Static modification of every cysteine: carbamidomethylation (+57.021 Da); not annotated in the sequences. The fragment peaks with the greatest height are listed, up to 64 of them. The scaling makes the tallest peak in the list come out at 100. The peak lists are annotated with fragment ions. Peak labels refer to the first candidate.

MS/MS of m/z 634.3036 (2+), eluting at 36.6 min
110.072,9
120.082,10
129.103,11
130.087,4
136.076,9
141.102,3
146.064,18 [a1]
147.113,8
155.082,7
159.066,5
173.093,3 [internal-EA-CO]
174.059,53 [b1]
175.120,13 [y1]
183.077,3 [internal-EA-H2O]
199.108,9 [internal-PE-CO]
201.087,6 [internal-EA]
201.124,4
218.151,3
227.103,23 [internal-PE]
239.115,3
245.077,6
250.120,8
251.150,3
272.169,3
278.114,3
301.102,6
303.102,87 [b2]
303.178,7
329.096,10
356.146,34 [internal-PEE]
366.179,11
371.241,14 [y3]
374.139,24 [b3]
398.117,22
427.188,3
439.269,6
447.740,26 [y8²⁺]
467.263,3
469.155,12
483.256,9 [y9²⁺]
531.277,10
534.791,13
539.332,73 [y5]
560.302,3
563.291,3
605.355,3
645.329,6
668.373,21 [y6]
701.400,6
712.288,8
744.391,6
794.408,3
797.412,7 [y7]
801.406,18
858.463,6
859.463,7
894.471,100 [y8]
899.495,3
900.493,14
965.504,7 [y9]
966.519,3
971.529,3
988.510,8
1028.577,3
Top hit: [Acetyl]-MEAPEEPAPVR
Confidence: 99%
Formula: C54H86N14O19S | Mass error: +1.0 ppm | Explained intensity: 64% | Cleavages seen: 8 of 10 | Protein: Multidrug and toxin extrusion protein 1 (SLC47A1, Q96FL8) | Taxon: Homo sapiens | Precursor neutral mass: 1266.593 Da | Stretches of unproven order: P7-A8, P9-V10

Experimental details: The sample comes from Homo sapiens. Proteins were proteolysed with trypsin. Spectra were acquired by HCD fragmentation.